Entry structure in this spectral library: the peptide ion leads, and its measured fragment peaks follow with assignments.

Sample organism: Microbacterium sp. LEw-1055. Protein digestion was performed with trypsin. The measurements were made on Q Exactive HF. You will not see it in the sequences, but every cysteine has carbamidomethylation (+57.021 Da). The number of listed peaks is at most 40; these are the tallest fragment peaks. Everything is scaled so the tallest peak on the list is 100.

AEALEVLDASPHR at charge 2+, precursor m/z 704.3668
120.081 36
129.102 42
185.091 33 int SP
201.088 51 b2
213.954 34
272.125 100 b3
496.256 38 y4
567.302 45 y5
795.405 47 y7
894.477 35 y8
1023.497 32
Probability: 0.99

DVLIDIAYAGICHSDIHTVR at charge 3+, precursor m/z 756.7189
175.120 14 y1
185.056 26
185.165 23
187.108 100 a2
193.097 9
195.040 9
199.181 17
201.124 18
213.051 10
213.160 13
215.103 85 b2
229.119 14
230.078 35
242.077 10
260.197 58
292.129 12 int YAG
300.155 16 int DIA
328.186 41 b3
342.202 16 int LID
348.119 9
375.231 14 y3
462.256 29
512.294 9 y4
528.132 13
545.160 17
588.197 17
591.299 19
625.379 18 y5
632.186 14
660.183 53
692.346 37
731.263 20
759.252 61
827.437 13 y7
855.416 36
964.497 12 y8
1124.517 17 y9
1277.552 10
1294.620 17 y11
1365.651 14 y12
Probability: 0.99

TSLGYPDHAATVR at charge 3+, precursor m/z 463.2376
110.072 40 imm. H
112.087 11 imm. R-NH3
116.071 47
129.102 17
136.075 100 imm. Y
143.081 16 int AA
161.092 45 a2
173.129 11
175.119 22 y1
189.087 15 b2
213.196 13
253.094 11 int DH
359.027 20
360.027 73
430.091 15
446.273 12 y4
517.303 15 y5
654.367 38 y6
866.442 17 y8
Probability: 0.99